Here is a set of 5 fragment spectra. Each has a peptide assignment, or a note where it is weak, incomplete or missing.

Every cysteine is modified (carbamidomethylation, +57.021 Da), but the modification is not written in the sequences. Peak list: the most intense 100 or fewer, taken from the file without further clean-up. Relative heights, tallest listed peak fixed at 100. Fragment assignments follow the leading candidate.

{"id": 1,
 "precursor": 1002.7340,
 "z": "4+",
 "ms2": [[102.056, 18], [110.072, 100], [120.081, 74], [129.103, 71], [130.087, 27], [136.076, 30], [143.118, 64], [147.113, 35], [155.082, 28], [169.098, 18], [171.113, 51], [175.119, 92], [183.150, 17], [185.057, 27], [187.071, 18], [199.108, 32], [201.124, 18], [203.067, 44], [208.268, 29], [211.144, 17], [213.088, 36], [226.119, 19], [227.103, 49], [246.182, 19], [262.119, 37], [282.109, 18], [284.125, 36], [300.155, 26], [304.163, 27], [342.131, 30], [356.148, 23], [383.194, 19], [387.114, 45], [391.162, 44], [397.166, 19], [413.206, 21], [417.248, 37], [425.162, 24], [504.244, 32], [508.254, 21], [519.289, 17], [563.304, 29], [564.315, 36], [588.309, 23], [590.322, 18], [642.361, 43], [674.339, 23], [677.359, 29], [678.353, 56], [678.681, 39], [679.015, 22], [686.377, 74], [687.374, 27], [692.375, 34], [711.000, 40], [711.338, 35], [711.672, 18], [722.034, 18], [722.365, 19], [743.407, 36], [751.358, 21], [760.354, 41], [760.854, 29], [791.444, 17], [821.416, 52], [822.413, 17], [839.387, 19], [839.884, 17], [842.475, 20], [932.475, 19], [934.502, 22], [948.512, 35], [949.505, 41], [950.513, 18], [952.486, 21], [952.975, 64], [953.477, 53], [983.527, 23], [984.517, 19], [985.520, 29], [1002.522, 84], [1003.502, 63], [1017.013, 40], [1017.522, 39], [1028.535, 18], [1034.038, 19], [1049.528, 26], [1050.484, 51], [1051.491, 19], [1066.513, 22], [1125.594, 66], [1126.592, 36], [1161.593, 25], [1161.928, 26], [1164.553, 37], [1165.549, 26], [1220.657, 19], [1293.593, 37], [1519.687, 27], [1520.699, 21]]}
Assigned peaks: 175.119: y1 +R | 642.361: y5 | 743.407: y6 +T | 842.475: y7 +V | 1028.535: y9 +GE | 1125.594: y10 +P | 563.304: y10++ | 692.375: b6 | 821.416: b7 +E | 934.502: b8 +I | 1050.484: b19++ | 674.339: b6-H2O | 284.125: internal PEG | 300.155: internal TPT | 383.194: internal APDV | 413.206: internal PDVT | 102.056: Imm-E | 120.081: Imm-F | 822.413: b7 iso1 | 1126.592: y10 iso1
Candidates:
- FKSTVEEIT[+79.9663]PEGTTSTPTIAPDVTLGEPGEVTPEQLR selected as M+1, leaning
- FKSTVEEITPEGTTST[+79.9663]PTIAPDVTLGEPGEVTPEQLR selected as M+1, doubtful
Same sequence; the site is what is uncertain.

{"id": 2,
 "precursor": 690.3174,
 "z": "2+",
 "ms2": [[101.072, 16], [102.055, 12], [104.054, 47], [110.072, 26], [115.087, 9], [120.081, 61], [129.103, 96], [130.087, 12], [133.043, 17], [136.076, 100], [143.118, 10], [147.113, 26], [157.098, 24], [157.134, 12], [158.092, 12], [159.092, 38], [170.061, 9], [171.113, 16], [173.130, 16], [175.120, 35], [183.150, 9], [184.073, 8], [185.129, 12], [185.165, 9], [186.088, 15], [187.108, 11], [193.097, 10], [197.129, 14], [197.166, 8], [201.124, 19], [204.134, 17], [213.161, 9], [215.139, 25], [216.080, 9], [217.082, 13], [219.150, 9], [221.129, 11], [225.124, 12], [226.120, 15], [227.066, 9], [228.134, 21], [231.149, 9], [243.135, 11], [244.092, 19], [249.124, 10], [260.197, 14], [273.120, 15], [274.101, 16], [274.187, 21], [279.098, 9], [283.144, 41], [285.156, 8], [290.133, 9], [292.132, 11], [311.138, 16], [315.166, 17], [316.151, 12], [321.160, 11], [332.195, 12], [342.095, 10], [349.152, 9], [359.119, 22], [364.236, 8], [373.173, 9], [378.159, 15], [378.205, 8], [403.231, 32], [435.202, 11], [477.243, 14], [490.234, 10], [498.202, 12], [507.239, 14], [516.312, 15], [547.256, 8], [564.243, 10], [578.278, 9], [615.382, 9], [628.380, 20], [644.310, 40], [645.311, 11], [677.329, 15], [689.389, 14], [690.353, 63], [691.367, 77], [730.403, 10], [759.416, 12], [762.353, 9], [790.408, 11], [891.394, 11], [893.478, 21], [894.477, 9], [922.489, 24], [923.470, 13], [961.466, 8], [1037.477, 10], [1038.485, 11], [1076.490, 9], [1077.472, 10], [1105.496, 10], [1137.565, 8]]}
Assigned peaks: 147.113: y1 +K | 260.197: y2 +L | 762.353: y6 | 891.394: y7 +E | 1077.472: y8 +W | 171.113: b2 +LG | 129.103: y1-H2O | 130.087: y1-NH3 | 143.118: a2 | 102.055: Imm-E | 104.054: Imm-M | 159.092: Imm-W
Candidates:
- LGMWEDEEELK selected as M+1, fairly confident
Explained intensity: 17% | Cleavages seen: 6 of 10 | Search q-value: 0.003 | Residues whose order the peaks leave open: L1-G2, D6-E9

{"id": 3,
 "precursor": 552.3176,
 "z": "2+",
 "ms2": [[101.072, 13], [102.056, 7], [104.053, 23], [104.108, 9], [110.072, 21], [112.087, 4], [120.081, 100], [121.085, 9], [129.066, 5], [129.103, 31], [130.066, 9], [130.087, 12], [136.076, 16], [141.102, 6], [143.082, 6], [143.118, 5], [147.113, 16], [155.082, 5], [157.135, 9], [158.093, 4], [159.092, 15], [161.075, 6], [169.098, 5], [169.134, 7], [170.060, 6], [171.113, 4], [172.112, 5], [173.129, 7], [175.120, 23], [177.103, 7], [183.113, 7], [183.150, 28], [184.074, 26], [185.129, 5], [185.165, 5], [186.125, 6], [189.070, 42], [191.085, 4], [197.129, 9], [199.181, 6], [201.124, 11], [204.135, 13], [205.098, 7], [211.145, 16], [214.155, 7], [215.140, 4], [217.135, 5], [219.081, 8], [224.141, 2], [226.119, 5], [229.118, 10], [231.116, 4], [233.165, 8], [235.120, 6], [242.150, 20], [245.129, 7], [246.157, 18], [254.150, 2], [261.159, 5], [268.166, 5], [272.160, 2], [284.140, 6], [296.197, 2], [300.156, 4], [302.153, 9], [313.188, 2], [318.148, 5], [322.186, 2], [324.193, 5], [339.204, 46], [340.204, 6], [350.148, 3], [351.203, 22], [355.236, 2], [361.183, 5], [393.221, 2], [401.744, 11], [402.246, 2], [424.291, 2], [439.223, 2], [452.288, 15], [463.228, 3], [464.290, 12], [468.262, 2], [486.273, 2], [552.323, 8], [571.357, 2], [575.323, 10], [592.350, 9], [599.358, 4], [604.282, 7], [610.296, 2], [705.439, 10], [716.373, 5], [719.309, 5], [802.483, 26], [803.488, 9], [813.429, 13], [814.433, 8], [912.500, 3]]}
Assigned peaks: 147.113: y1 +K | 204.135: y2 +G | 351.203: y3 +F | 464.290: y4 +I | 592.350: y5 +Q | 705.439: y6 +L | 802.483: y7 +P | 401.744: y7++ | 189.070: b2 +MG | 302.153: b3 +L | 129.103: y1-H2O | 130.087: y1-NH3 | 186.125: y2-H2O | 575.323: y5-NH3 | 284.140: b3-H2O | 161.075: a2 | 552.323: prec++ | 268.166: internal GLP | 339.204: internal PLQ | 355.236: internal LQI | 452.288: internal LPLQ | 599.358: internal PLQIF | 101.072: Imm-Q | 104.053: Imm-M | 120.081: Imm-F | 121.085: Imm-F iso1 | 340.204: internal PLQ iso1 | 402.246: y7++ iso1 | 803.488: y7 iso1
Candidates:
- MGLPLQIFGK, confident
Explained intensity: 49% | Cleavages seen: 8 of 9 | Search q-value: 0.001 | Residues whose order the peaks leave open: M1-G2

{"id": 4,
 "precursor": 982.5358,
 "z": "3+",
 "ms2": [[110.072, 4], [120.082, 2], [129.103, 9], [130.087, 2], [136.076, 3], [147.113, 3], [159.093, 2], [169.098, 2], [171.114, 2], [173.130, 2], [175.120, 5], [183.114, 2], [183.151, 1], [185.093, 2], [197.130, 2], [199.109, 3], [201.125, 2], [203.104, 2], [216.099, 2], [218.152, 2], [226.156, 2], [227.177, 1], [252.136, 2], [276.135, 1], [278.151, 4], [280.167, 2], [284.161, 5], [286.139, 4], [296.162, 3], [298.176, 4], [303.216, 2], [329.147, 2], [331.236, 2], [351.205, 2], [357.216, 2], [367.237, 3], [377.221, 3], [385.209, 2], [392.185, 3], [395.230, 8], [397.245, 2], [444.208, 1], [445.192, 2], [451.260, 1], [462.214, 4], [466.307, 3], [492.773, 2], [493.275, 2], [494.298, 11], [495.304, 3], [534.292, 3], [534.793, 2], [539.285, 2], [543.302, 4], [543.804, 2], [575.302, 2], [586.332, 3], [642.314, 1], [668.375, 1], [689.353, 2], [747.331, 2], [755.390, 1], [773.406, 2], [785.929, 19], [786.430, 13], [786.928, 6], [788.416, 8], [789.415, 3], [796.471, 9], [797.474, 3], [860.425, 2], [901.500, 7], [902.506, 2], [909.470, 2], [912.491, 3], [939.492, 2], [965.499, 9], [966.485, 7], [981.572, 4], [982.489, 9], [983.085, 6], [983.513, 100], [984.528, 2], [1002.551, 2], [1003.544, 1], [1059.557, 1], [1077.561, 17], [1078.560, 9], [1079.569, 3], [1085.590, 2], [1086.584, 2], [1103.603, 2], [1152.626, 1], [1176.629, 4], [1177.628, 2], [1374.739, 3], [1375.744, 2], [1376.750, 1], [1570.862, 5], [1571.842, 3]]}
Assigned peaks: 147.113: y1 +K | 218.152: y2 +A | 331.236: y3 +L | 909.470: y8 | 1077.561: y10 +PA | 539.285: y10++ | 1176.629: y11 +V | 1570.862: y15 | 785.929: y15++ | 226.156: b2 +KP | 689.353: b7 | 788.416: b8 +V | 901.500: b9 +I | 451.260: b9++ | 1002.551: b10 +T | 1103.603: b11 +T | 1374.739: b14 +VTA | 129.103: y1-H2O | 130.087: y1-NH3 | 201.125: y2-NH3 | 1059.557: y10-H2O | 912.491: y18-H2O++ | 199.109: b4-NH3++ | 286.139: b6-NH3++ | 492.773: b10-H2O++ | 1085.590: b11-H2O | 543.302: b11-H2O++ | 278.151: internal PPT-H2O | 280.167: internal PTV-H2O | 296.162: internal PPT | 298.176: internal PTV | 329.147: internal AEQ | 367.237: internal VVPA | 395.230: internal PPTV | 397.245: internal PTVV | 494.298: internal PPTVV | 136.076: Imm-Y | 493.275: b10-H2O++ iso1 | 495.304: internal PPTVV iso1 | 543.804: b11-H2O++ iso1 | 786.430: y15++ iso1 | 786.928: y15++ iso2 | 789.415: b8 iso1 | 902.506: b9 iso1 | 1078.560: y10 iso1 | 1079.569: y10 iso2 | 1086.584: b11-H2O iso1 | 1177.628: y11 iso1 | 1375.744: b14 iso1 | 1376.750: b14 iso2
Candidates:
- KPTSSSTVITTVTAPPTVVPASYAEQLAK selected as M+1, confident
Explained intensity: 46% | Cleavages seen: 13 of 28 | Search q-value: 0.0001 | Residues whose order the peaks leave open: K1-P2, T3-T7, V12-A14, P15-V18, P20-A21, S22-Q26

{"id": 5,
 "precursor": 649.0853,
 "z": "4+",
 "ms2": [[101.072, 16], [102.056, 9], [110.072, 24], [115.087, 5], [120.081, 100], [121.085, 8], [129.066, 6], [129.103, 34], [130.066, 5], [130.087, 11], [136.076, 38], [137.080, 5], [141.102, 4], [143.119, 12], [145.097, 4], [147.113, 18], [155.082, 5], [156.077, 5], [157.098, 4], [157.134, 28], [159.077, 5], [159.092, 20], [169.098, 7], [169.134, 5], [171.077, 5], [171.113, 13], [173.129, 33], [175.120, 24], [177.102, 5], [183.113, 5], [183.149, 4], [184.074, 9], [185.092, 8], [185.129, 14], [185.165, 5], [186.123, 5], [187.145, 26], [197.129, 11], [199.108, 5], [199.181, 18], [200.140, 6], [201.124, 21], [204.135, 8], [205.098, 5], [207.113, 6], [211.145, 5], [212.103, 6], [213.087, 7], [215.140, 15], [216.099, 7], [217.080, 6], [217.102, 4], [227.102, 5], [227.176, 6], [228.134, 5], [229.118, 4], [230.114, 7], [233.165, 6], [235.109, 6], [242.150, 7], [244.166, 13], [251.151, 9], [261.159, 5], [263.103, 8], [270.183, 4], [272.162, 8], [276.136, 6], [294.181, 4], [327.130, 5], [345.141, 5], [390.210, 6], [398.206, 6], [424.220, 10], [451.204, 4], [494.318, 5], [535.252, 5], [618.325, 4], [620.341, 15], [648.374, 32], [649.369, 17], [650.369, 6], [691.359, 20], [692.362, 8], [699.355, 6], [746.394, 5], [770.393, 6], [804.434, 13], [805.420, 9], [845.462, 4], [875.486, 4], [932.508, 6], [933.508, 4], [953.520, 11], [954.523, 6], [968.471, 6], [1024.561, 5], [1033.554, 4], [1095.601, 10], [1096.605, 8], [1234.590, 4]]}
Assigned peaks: 147.113: y1 +K | 204.135: y2 +G | 424.220: y4 +GY | 699.355: y6 +FQ | 770.393: y7 +A | 185.129: b2 +AI | 129.103: y1-H2O | 130.087: y1-NH3 | 186.123: y2-H2O | 535.252: y5-NH3 | 157.134: a2 | 270.183: internal VIG | 451.204: internal GQHQ | 101.072: Imm-Q | 110.072: Imm-H | 120.081: Imm-F | 136.076: Imm-Y | 121.085: Imm-F iso1 | 137.080: Imm-Y iso1
Candidates:
- AITDFSNVIGQHQLAVQAFQGYGK selected as M+1, leaning
- AITDFSN[+0.9840]VIGQHQLAVQAFQGYGK, doubtful
The 1 Da shift has two readings: isotope or deamidation.

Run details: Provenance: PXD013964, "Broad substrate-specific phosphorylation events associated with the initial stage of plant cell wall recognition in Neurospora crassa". Taxonomy: Neurospora crassa. Proteolytic enzyme: trypsin. For these measurements the instrument was Q Exactive.